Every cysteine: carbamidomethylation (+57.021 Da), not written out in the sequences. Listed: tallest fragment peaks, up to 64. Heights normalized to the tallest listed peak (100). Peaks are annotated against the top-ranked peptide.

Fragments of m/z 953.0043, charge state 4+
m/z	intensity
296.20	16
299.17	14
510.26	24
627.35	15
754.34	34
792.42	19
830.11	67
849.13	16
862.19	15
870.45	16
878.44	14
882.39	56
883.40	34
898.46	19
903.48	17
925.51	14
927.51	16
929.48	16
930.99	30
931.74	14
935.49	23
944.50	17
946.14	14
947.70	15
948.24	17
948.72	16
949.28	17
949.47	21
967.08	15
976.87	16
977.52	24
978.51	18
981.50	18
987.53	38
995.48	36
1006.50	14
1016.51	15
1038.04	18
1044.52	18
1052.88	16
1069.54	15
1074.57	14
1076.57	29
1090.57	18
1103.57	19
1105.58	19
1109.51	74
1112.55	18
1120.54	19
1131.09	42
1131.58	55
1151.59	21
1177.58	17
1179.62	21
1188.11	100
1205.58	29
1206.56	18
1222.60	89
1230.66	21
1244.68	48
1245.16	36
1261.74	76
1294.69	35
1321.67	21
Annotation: y4 510.26; y6 +DE 754.34; y7 +Q 882.39; y8 +L 995.48; y9 +N 1109.51; y10 +L 1222.60; y11 +V 1321.67; b9 927.51; b17^2 930.99; b18^2 +L 987.53; b21^2 +TAD 1131.09; b22^2 +N 1188.11; b22^3 792.42; b23^3 +L 830.11; y10-17 1205.58; b22-17^2 1179.62
Suggested sequence: AAQNISKTIATSQNRIYLTADNLVLNLQDESFTR [0.90]
PTMs: none; Backbone bonds with an ion: 12 of 33; Taxon: Mus musculus; Precursor neutral mass: 3807.988 Da; Residues whose order the peaks leave open: A1-I9, A10-Y17, T19-D21, D29-E30, S31-R34

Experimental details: Sample source (organism): Mus musculus. The sample: strain: Neuro2a; material: cells; genotype: Pdzd8-V5-TurboID knock-in; treatment: biotin; dose: 50 µM; time: 30 min; medium: DMEM complete; extract: streptavidin-enriched biotinylated peptides. Protease for the digest: trypsin. Run on Q Exactive.